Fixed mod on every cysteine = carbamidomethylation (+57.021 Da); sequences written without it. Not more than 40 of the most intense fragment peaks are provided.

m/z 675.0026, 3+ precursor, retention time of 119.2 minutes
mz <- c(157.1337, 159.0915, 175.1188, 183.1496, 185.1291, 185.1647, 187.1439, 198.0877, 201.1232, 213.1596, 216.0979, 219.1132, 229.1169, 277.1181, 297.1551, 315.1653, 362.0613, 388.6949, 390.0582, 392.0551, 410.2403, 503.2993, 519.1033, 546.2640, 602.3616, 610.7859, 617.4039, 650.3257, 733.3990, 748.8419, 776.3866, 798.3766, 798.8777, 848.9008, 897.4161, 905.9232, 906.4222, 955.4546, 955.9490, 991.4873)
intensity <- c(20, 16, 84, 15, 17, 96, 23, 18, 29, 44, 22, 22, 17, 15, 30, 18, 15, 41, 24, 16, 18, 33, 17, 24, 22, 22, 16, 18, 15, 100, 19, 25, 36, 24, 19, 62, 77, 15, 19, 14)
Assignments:
| m/z | ion |
|---|---|
| 748.84 | y(13)^2 |
| 185.16 | a(2) |
| 175.12 | y(1) |
| 906.42 | y(16)^2+i |
| 905.92 | y(16)^2 |
| 213.16 | b(2) |
| 388.69 | y(7)^2 |
| 798.88 | y(14)^2+i |
| 297.16 | int VNT-18 |
| 201.12 | int TV |
| 798.38 | y(14)^2 |
| 848.90 | y(15)^2 |
| 546.26 | y(10)^2 |
| 216.10 | int NT |
| 610.79 | y(11)^2 |
| 955.95 | y(17)^2+i |
| 897.42 | y(16)-17^2 |
| 776.39 | y(7) |
| 315.17 | int VNT |
| 410.24 | b(4)-18 |
| 198.09 | int NT-18 |
| 229.12 | int EV |
| 277.12 | int FE |
| 955.45 | y(17)^2 |
Potential peptides:
1. IVNTVFEEVTDAMARGDR, probability 99%
Formula: C85H139N25O30S
Calculated mass: 2021.9840 Da
Intensity explained: 74%
Cleavages seen: 9 of 17
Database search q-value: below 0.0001
From protein: Integration host factor subunit beta (ihfB, Q5LV98)
Precursor neutral mass: 2021.986 Da
Order not fixed by the main ion series: F6-E7, V9-D11, A12-D17

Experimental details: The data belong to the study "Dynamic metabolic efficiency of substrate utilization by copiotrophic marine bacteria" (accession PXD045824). Organisms in this study: Alteromonas macleodii and Ruegeria pomeroyi DSS-3. Sample details: strain: DSS-3; material: cells; medium: glucose + acetate. Digestion: trypsin. Source instrument: Orbitrap Fusion.